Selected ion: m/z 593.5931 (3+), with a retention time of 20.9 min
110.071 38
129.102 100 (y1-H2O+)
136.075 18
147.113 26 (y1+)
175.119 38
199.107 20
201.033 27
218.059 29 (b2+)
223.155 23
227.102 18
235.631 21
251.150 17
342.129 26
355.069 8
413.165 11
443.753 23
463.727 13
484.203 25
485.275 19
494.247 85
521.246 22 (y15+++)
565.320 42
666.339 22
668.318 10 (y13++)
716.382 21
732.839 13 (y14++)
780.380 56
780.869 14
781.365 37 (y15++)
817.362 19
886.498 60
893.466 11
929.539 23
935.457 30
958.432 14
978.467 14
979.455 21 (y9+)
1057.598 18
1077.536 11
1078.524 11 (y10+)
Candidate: GC[Carbamidomethyl]PEDAAVC[Carbamidomethyl]AVDKN[Deamidated]GSK
P(correct): 0.75

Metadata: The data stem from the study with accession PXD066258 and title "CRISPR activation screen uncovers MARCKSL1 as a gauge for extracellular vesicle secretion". The specimen is from Homo sapiens. Proteolysis: trypsin. The data were collected using HCD fragmentation.